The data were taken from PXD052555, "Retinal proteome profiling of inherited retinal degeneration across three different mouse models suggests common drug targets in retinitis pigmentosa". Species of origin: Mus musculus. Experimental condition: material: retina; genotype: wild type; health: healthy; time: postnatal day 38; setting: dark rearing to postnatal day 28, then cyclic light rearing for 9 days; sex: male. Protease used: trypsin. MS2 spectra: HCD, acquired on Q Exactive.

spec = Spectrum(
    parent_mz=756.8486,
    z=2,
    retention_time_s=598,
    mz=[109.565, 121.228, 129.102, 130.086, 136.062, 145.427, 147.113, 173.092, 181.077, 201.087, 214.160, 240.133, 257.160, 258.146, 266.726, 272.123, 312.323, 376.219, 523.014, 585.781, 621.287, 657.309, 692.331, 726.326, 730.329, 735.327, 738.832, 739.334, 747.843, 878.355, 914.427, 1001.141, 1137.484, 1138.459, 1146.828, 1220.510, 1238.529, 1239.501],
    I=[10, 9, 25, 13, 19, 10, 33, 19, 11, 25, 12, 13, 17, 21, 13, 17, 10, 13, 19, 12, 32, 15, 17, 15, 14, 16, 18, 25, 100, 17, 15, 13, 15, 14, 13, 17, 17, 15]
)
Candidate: EAAAQQQESATTQK plus a sodium ion in place of a proton (+21.982 Da), site not determined - 0.90
Protein match: Rhodopsin (Rho, P15409)
Position in protein: 232-245
Species: Mus musculus
Measured neutral mass: 1511.683 Da
Assignments: 129.10 -> y1-H2O; 130.09 -> y1-NH3; 147.11 -> y1; 173.09 -> a2; 201.09 -> b2; 257.16 -> y2-H2O; 258.15 -> y2-NH3; 272.12 -> b3; 376.22 -> y3; 585.78 -> y10²⁺; 621.29 -> y11²⁺; 692.33 -> y13²⁺; 747.84 -> precursor-H2O²⁺; 878.36 -> b8; 914.43 -> y8; 1137.48 -> b11; 1220.51 -> b12-H2O; 1238.53 -> b12